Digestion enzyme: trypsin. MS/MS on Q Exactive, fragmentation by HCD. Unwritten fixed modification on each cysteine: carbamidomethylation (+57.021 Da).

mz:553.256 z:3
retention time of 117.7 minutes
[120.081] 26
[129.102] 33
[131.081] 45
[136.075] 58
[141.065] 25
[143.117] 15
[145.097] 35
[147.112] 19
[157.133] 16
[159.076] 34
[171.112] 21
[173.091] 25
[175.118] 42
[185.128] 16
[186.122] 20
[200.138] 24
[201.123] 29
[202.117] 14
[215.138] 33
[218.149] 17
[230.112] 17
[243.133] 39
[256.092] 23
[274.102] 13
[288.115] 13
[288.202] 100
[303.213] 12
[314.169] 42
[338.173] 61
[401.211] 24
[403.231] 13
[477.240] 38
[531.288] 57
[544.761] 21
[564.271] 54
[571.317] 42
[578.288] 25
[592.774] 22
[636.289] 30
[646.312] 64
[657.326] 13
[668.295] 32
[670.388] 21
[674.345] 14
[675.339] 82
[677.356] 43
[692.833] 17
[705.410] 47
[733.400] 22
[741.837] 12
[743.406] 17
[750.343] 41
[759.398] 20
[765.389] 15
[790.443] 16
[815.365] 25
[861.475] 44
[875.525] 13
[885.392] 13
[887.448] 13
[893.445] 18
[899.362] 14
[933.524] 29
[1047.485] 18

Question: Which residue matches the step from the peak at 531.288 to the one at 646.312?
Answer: Subtraction gives 115.024, which matches the residue mass of aspartate (D) (115.027).

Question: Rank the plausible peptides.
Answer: GTDLSHCQLDGADLR
How sure: very strong

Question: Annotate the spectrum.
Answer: 175.118 y1 | 288.202 y2 | 403.231 y3 | 202.117 y3 2+ | 531.288 y5 | 646.312 y6 | 759.398 y7 | 887.448 y8 | 1047.485 y9 | 592.774 y10 2+ | 636.289 y11 2+ | 692.833 y12 2+ | 750.343 y13 2+ | 159.076 b2 | 274.102 b3 | 899.362 b8 | 741.837 y13-NH3 2+ | 141.065 b2-H2O | 256.092 b3-H2O | 131.081 a2
Probable second peptide in the scan: IEALLSSASGR, charge 2, m/z 552.31; its peaks: 243.133 b2 | 314.169 b3 | 477.240 y5 | 564.271 y6 | 677.356 y7 | 790.443 y8 | 861.475 y9